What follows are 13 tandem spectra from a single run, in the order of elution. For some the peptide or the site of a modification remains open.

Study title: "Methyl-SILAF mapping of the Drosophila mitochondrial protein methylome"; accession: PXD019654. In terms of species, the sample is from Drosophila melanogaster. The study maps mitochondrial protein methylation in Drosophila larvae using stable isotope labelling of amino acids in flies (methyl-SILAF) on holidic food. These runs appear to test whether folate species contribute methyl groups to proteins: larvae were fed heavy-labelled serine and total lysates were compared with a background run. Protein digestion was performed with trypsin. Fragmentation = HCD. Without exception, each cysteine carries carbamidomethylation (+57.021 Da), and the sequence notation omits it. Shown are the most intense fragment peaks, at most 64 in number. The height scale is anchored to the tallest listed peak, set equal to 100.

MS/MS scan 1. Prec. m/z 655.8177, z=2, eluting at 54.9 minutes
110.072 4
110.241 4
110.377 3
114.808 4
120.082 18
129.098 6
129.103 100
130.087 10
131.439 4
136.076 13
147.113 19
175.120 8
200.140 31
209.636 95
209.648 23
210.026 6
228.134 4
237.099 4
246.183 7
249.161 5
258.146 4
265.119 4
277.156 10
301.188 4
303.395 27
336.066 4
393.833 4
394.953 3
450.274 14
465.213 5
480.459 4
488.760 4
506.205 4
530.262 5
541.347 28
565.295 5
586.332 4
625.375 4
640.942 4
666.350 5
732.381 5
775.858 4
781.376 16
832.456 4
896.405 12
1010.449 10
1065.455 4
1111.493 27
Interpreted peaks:
| m/z | ion |
|---|---|
| 147.113 | y1 +K |
| 246.183 | y2 +V |
| 450.274 | y4 +GF |
| 565.295 | y5 +D |
| 666.350 | y6 +T |
| 781.376 | y7 +D |
| 896.405 | y8 +N(deam) |
| 1010.449 | y9 +N |
| 1111.493 | y10 +T |
| 200.140 | b2 +AK |
| 301.188 | b3 +T |
| 530.262 | b5 +NN(deam) |
| 1065.455 | b10 |
| 129.103 | y1-H2O |
| 130.087 | y1-NH3 |
| 120.082 | imm(F) |
Candidate: AKTNN(deam)DTDGFVK
Confidence in the match: high
Precursor error: +4.5 ppm
Protein match: Dihydrolipoyl dehydrogenase (Dld, Q9VVL7)
Residues: 424-435

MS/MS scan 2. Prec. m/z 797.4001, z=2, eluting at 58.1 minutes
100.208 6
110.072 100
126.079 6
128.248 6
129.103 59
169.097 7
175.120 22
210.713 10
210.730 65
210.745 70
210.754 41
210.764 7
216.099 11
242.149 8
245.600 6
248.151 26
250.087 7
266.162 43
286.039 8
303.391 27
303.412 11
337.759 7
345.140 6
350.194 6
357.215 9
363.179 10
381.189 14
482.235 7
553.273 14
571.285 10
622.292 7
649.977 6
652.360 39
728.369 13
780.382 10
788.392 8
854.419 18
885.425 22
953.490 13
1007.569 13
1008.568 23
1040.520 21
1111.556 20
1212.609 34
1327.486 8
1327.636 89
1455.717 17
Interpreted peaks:
| m/z | ion |
|---|---|
| 175.120 | y1 +R |
| 652.360 | y4 +KYW |
| 854.419 | y6 +SD |
| 953.490 | y7 +V |
| 1040.520 | y8 +S |
| 1111.556 | y9 +A |
| 1212.609 | y10 +T |
| 1327.636 | y11 +D |
| 1455.717 | y12 +K |
| 728.369 | y12(2+) |
| 266.162 | b2 +HK |
| 381.189 | b3 +D |
| 482.235 | b4 +T |
| 553.273 | b5 +A |
| 248.151 | b2-H2O |
| 363.179 | b3-H2O |
| 622.292 | b6-H2O |
| 788.392 | p-NH3(2+) |
| 110.072 | imm(H) |
Candidate: HKDTASVSDKYWR at M+1
Confidence in the match: high
Protein match: MICOS complex subunit Mic60 (Mitofilin, P91928)
Residues: 342-354

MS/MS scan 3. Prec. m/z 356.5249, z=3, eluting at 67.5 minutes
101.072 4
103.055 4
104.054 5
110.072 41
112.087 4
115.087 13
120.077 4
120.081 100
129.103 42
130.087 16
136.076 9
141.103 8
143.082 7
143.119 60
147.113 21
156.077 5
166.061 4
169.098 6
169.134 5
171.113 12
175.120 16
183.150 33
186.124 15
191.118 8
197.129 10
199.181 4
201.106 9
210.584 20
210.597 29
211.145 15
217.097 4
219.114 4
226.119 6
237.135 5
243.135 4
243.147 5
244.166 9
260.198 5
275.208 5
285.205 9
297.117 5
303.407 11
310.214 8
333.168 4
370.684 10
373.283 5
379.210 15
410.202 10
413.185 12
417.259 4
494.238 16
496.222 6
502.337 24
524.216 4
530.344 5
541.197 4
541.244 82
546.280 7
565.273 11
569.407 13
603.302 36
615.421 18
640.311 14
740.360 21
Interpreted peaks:
| m/z | ion |
|---|---|
| 175.120 | y1 +R |
| 546.280 | y4 +WNA |
| 603.302 | y5 +G |
| 740.360 | y6 +H |
| 370.684 | y6(2+) |
| 110.072 | imm(H) |
| 112.087 | imm(R-NH3) |
Candidate: INVHGWNAR at M+1
Confidence in the match: medium

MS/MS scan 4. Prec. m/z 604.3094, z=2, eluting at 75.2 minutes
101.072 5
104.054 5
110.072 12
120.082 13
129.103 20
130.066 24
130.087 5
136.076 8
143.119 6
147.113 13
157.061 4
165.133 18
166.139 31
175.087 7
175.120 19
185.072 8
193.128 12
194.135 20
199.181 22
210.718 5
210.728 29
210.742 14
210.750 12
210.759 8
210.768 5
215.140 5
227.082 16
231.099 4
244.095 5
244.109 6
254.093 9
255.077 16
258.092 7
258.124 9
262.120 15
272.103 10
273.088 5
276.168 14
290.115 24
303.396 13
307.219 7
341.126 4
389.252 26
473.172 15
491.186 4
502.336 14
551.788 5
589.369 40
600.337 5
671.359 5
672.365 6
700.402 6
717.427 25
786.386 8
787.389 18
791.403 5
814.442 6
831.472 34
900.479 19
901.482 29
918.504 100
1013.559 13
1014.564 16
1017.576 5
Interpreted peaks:
| m/z | ion |
|---|---|
| 175.120 | y1 +R |
| 276.168 | y2 +T |
| 389.252 | y3 +L |
| 502.336 | y4 +I |
| 589.369 | y5 +S |
| 717.427 | y6 +Q |
| 831.472 | y7 +N |
| 918.504 | y8 +S |
| 290.115 | b2 +SW(ox) |
| 491.186 | b4 +SN |
| 700.402 | y6-NH3 |
| 814.442 | y7-NH3 |
| 901.482 | y8-NH3 |
| 551.788 | y9-H2O(2+) |
| 272.103 | b2-H2O |
| 262.120 | a2 |
| 215.140 | int. LT |
| 101.072 | imm(Q) |
Candidate: SW(ox)SNQSILTR
Confidence in the match: medium

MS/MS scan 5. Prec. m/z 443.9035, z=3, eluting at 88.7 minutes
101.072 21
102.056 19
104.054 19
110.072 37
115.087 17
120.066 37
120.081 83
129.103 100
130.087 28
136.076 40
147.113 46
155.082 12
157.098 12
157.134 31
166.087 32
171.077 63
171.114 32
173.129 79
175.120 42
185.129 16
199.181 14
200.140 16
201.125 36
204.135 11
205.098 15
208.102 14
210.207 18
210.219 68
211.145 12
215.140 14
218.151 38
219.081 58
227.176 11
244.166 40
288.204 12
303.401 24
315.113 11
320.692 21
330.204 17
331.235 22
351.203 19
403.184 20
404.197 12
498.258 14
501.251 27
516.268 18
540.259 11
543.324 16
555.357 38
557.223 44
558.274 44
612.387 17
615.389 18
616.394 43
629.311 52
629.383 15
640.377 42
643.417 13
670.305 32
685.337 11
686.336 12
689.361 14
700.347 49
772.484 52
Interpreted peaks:
| m/z | ion |
|---|---|
| 147.113 | y1 +K |
| 244.166 | y2 +P |
| 404.197 | y3 +C |
| 501.251 | y4 +P |
| 558.274 | y5 +G |
| 629.311 | y6 +A |
| 700.347 | y7 +A |
| 201.125 | b2 +TV |
| 403.184 | b4 +SD |
| 516.268 | b5 +I |
| 129.103 | y1-H2O |
| 130.087 | y1-NH3 |
| 498.258 | b5-H2O |
| 173.129 | a2 |
| 315.113 | int. GPC |
Candidate: TVSDILAAGPCPK at M+1
Confidence in the match: high
Protein match: Very long-chain-fatty-acid--CoA ligase bubblegum (bgm, Q9V3S9)
Residues: 590-602

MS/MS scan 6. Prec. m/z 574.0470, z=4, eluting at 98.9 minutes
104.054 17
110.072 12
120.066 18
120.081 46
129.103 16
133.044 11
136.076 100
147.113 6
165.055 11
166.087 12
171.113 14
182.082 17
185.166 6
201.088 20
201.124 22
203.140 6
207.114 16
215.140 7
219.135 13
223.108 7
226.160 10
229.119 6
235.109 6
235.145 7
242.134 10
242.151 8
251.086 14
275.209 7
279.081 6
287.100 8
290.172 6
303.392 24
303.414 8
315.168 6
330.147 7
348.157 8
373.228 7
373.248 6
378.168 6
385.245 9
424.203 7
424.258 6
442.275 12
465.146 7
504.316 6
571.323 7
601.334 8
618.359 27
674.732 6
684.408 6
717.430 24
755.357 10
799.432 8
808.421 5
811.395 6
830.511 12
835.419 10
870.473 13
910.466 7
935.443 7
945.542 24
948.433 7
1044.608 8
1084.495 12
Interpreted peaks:
| m/z | ion |
|---|---|
| 147.113 | y1 +K |
| 275.209 | y2 +K |
| 504.316 | y4 +TQ |
| 618.359 | y5 +N |
| 717.430 | y6 +V |
| 830.511 | y7 +L |
| 945.542 | y8 +D |
| 1044.608 | y9 +V |
| 755.357 | b7 |
| 1084.495 | b10 +PTM |
| 129.103 | y1-H2O |
| 601.334 | y5-NH3 |
| 935.443 | b9-H2O |
| 133.044 | a1 |
| 315.168 | int. VNT |
| 330.147 | int. PTM |
| 378.168 | int. YVD |
| 104.054 | imm(M) |
| 110.072 | imm(H) |
| 136.076 | imm(Y) |
Candidate: CSVIHGTPTMYVDLVNTQKK at M+2
Confidence in the match: high
Protein match: Medium-chain acyl-CoA ligase ACSF2, mitochondrial (Acsf2, Q9VMR6)
Residues: 320-339

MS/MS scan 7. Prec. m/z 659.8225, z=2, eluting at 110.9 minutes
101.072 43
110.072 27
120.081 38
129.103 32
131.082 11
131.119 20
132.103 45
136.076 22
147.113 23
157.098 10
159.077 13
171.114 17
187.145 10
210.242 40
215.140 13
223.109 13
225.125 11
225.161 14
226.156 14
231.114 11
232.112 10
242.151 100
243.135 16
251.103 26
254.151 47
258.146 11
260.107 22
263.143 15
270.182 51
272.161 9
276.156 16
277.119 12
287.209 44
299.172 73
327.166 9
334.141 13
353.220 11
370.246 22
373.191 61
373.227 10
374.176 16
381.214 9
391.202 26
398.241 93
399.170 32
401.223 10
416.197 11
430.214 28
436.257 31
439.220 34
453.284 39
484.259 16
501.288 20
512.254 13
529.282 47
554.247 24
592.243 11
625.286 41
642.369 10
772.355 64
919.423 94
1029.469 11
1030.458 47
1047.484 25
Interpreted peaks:
| m/z | ion |
|---|---|
| 147.113 | y1 +K |
| 276.156 | y2 +E |
| 439.220 | y3 +Y |
| 554.247 | y4 +D |
| 625.286 | y5 +A |
| 772.355 | y6 +F |
| 919.423 | y7 +F |
| 1047.484 | y8 +Q |
| 159.077 | b2 +GT |
| 272.161 | b3 +I |
| 129.103 | y1-H2O |
| 258.146 | y2-H2O |
| 1029.469 | y8-H2O |
| 1030.458 | y8-NH3 |
| 254.151 | b3-H2O |
| 529.282 | b5-H2O |
| 131.082 | a2 |
| 334.141 | int. FAD |
| 101.072 | imm(Q) |
| 120.081 | imm(F) |
| 136.076 | imm(Y) |
Candidate: GTIQFFADYEK
Confidence in the match: high
Precursor error: +4.8 ppm
Specificity: one end was not made by the enzyme

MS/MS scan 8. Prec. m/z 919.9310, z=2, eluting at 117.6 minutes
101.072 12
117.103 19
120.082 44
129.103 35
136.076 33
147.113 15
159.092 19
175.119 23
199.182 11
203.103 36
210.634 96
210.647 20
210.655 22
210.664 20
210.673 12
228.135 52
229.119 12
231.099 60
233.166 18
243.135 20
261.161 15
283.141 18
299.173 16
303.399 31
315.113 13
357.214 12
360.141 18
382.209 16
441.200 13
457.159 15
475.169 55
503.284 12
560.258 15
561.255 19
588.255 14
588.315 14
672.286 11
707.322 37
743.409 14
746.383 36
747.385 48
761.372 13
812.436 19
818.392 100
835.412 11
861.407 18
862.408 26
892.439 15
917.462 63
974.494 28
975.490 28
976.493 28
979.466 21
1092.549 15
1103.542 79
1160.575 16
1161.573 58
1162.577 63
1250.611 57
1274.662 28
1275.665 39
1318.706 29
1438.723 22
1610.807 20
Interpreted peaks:
| m/z | ion |
|---|---|
| 147.113 | y1 +K |
| 503.284 | y4 +EQV |
| 761.372 | y6 +EE |
| 818.392 | y7 +G |
| 917.462 | y8 +V |
| 1103.542 | y9 +W |
| 1250.611 | y10 +F |
| 231.099 | b2 +TE |
| 360.141 | b3 +E |
| 475.169 | b4 +D |
| 588.255 | b5 +I |
| 129.103 | y1-H2O |
| 357.214 | y3-NH3 |
| 457.159 | b4-H2O |
| 203.103 | a2 |
| 560.258 | a5 |
| 101.072 | imm(Q) |
| 120.082 | imm(F) |
| 159.092 | imm(W) |
Candidate: TEEDIFWVGEEEQVK at M+1
Confidence in the match: high
Protein match: SD11922p (Spn55B, Q7JV69)
Residues: 182-196

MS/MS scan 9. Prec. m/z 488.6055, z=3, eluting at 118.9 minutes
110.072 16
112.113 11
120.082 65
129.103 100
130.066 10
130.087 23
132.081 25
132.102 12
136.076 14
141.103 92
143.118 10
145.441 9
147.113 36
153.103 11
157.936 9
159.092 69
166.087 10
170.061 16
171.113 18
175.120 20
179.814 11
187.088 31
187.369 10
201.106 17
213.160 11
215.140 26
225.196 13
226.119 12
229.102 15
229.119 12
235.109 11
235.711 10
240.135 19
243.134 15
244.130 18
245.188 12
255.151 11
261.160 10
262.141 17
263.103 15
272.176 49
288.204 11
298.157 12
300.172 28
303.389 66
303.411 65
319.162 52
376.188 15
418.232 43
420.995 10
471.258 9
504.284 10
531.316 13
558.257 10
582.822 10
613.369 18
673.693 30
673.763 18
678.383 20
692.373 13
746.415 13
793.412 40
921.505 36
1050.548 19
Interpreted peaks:
| m/z | ion |
|---|---|
| 147.113 | y1 +K |
| 262.141 | y2 +D |
| 319.162 | y3 +G |
| 418.232 | y4 +V |
| 531.316 | y5 +L |
| 678.383 | y6 +F |
| 793.412 | y7 +D |
| 921.505 | y8 +K |
| 1050.548 | y9 +E |
| 300.172 | b2 +LW |
| 129.103 | y1-H2O |
| 130.087 | y1-NH3 |
| 244.130 | y2-H2O |
| 201.106 | y4-NH3(2+) |
| 272.176 | a2 |
| 376.188 | int. DFL |
| 504.284 | int. KDFL |
| 120.082 | imm(F) |
| 159.092 | imm(W) |
Candidate: LWLEKDFLVGDK at M+1
Confidence in the match: high
Protein match: Glutathione S transferase T1 (GstT1, Q7K0B6)
Residues: 153-164

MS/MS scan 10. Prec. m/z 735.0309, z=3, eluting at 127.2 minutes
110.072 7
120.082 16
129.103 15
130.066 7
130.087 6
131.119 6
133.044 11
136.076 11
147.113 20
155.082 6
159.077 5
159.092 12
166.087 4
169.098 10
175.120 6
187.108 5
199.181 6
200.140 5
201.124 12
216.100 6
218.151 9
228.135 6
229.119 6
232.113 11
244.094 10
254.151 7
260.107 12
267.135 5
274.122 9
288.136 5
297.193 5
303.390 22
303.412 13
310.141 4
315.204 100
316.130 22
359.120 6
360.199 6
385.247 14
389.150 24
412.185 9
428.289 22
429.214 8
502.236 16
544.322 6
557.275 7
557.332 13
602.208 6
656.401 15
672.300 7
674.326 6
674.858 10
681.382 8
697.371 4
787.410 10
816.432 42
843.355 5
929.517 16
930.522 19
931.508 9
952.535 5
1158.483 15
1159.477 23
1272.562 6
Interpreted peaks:
| m/z | ion |
|---|---|
| 147.113 | y1 +K |
| 218.151 | y2 +A |
| 315.204 | y3 +P |
| 428.289 | y4 +I |
| 557.332 | y5 +E |
| 656.401 | y6 +V |
| 816.432 | y7 +C |
| 929.517 | y8 +I |
| 316.130 | b2 +WE |
| 429.214 | b3 +L |
| 557.275 | b4 +Q |
| 672.300 | b5 +D |
| 1158.483 | b10 |
| 129.103 | y1-H2O |
| 130.087 | y1-NH3 |
| 200.140 | y2-H2O |
| 201.124 | y2-NH3 |
| 297.193 | y3-H2O |
| 288.136 | a2 |
| 169.098 | int. PA |
| 216.100 | int. QD-CO |
| 229.119 | int. DI |
| 232.113 | int. CV-CO |
| 244.094 | int. QD |
| 260.107 | int. CV |
| 274.122 | int. IC |
| 359.120 | int. DQD |
| 389.150 | int. CVE |
| 502.236 | int. DIIC |
| 133.044 | imm(C(cam)) |
| 159.092 | imm(W) |
| 930.522 | y8 iso1 |
| 1159.477 | b10 iso1 |
Candidate: WELQDQDGADIICVEIPAK at M+3
Confidence in the match: high
Protein match: NPC intracellular cholesterol transporter 2 homolog a (Npc2a, Q9VQ62)
Residues: 128-146

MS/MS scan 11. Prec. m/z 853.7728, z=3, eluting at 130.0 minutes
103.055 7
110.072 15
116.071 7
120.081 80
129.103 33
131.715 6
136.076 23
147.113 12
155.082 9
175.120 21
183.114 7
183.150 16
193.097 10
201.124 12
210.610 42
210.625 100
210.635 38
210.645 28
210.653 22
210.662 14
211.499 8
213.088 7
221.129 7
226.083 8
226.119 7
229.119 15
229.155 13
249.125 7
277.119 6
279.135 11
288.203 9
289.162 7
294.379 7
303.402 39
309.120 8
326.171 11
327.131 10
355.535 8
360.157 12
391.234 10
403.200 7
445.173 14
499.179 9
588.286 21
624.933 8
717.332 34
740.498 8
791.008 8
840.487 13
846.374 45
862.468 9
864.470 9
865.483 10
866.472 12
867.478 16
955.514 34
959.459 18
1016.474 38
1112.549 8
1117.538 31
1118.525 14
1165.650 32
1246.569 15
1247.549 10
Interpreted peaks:
| m/z | ion |
|---|---|
| 175.120 | y1 +R |
| 289.162 | y2 +N |
| 588.286 | y5 +NNA |
| 717.332 | y6 +E |
| 846.374 | y7 +E |
| 959.459 | y8 +L |
| 1016.474 | y9 +G |
| 1117.538 | y10 +T |
| 1246.569 | y11 +E |
| 840.487 | b7 |
| 955.514 | b8 +D |
| 1165.650 | b10 +PI |
| 326.171 | int. IDP |
| 120.081 | imm(F) |
Candidate: KIDLQEIDPIFETGLEENNANR at M+1
Confidence in the match: fairly high
Protein match: TP53-regulated inhibitor of apoptosis 1 (Triap1, A1ZAX2)
Residues: 56-77

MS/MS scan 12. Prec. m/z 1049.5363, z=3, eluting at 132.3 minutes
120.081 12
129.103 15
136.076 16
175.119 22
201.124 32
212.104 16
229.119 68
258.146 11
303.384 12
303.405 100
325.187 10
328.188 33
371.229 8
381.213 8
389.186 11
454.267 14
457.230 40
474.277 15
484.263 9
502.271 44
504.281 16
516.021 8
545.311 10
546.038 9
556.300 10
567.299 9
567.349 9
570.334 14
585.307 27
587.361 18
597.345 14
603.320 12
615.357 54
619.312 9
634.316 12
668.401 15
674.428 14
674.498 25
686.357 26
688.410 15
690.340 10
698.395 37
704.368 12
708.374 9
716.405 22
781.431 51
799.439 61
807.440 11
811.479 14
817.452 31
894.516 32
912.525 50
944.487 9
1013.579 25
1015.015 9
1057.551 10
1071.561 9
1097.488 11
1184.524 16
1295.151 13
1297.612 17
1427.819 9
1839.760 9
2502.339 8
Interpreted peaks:
| m/z | ion |
|---|---|
| 175.119 | y1 +R |
| 504.281 | y4 +ITD |
| 619.312 | y5 +D |
| 690.340 | y6 +A |
| 1097.488 | y9 +MEF |
| 1184.524 | y10 +S |
| 1297.612 | y11 +L |
| 1295.151 | y22(2+) |
| 229.119 | b2 +DI |
| 328.188 | b3 +V |
| 457.230 | b4 +E |
| 556.300 | b5 +V |
| 201.124 | a2 |
| 371.229 | int. KEL |
| 454.267 | int. EVPK |
| 545.311 | int. PKGYV |
| 708.374 | int. PKGYVY |
| 120.081 | imm(F) |
| 136.076 | imm(Y) |
Candidate: DIVEVPKGYVYVNNKELSMEFADITDR at M+2
Confidence in the match: fairly high
Protein match: NADH dehydrogenase (ubiquinone) 23 kDa subunit (ND-23, Q9VF27)
Residues: 35-61

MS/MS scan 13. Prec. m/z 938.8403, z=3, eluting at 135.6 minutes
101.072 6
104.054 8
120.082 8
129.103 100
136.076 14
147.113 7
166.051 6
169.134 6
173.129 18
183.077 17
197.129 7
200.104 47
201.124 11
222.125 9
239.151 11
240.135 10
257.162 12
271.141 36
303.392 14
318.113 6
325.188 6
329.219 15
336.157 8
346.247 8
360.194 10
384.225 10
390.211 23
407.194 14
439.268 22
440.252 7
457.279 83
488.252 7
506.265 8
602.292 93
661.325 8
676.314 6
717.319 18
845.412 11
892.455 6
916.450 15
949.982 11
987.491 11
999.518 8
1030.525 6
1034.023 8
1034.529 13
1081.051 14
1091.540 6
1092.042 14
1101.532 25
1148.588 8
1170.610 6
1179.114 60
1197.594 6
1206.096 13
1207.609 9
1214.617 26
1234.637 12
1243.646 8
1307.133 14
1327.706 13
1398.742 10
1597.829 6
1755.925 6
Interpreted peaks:
| m/z | ion |
|---|---|
| 390.211 | y4 |
| 602.292 | y6 +PD |
| 717.319 | y7 +D |
| 845.412 | y8 +K |
| 916.450 | y9 +A |
| 987.491 | y10 +A |
| 1101.532 | y11 +N |
| 1214.617 | y12 +I |
| 1327.706 | y13 +I |
| 1398.742 | y14 +A |
| 1597.829 | y16 +AQ |
| 949.982 | y19(2+) +SDV |
| 999.518 | y20(2+) +V |
| 1081.051 | y21(2+) +Y |
| 1179.114 | y23(2+) +PV |
| 201.124 | b2 +TV |
| 329.219 | b3 +K |
| 457.279 | b4 +Q |
| 1197.594 | y12-NH3 |
| 1170.610 | y23-NH3(2+) |
| 1234.637 | y24-NH3(2+) |
| 439.268 | b4-H2O |
| 440.252 | b4-NH3 |
| 173.129 | a2 |
| 169.134 | int. PV-CO |
| 197.129 | int. PV |
| 200.104 | int. AQ |
| 257.162 | int. KQ |
| 271.141 | int. AQA |
| 325.188 | int. QPV |
| 360.194 | int. PVY |
| 384.225 | int. AQAI |
| 488.252 | int. QPVY |
| 661.325 | int. PVYVSD |
| 101.072 | imm(Q) |
| 136.076 | imm(Y) |
Candidate: TVKQPVYVSDVAQAIINAAKDPDSAGR at M+1
Confidence in the match: high